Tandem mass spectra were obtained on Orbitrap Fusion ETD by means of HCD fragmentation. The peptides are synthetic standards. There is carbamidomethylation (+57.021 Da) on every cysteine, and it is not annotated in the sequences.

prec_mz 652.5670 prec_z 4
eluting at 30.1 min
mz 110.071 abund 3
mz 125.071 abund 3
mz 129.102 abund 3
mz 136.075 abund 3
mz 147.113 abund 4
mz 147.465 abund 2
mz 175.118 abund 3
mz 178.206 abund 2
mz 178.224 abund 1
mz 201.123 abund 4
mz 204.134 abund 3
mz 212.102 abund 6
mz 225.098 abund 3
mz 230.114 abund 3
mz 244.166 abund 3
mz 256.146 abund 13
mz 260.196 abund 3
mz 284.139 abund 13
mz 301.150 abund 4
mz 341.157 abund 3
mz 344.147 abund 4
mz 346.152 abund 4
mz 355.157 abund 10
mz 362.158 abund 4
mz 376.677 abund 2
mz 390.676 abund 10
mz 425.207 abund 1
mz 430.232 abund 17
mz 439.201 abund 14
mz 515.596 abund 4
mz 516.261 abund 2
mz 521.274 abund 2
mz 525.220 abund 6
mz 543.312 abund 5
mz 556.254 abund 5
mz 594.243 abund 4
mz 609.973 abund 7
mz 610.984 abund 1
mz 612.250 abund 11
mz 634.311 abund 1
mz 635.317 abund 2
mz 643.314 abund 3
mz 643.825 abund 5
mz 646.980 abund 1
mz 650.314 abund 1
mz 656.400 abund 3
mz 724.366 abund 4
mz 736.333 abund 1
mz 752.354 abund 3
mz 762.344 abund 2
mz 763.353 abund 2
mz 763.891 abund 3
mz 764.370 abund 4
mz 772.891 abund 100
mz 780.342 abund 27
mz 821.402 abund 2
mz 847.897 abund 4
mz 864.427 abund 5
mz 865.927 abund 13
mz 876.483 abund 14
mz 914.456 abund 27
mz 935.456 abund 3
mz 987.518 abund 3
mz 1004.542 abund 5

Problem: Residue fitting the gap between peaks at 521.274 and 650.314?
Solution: A gap of 129.040 fits glutamate (E), residue mass 129.043.

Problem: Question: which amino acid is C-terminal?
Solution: Residue: lysine (K).

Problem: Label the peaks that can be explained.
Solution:
147.11 → y1
260.20 → y2
521.27 → y4
650.31 → y5
724.37 → y12²⁺
772.89 → y13²⁺
515.60 → y13³⁺
865.93 → y14²⁺
914.46 → y15²⁺
609.97 → y15³⁺
225.10 → b2
362.16 → b3
525.22 → b4
612.25 → b5
355.16 → b6²⁺
780.34 → b7
390.68 → b7²⁺
439.20 → b8²⁺
425.21 → b11³⁺
763.89 → b13²⁺
129.10 → y1-H2O
764.37 → y13-NH3²⁺
344.15 → b3-H2O
594.24 → b5-H2O
346.15 → b6-H2O²⁺
752.35 → a7
256.15 → internal-PW-CO
284.14 → internal-PW
110.07 → Imm-H
136.08 → Imm-Y

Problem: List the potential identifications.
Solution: SHHYSPAPWPLRPTNSEETCIK
Probability correct: 0.99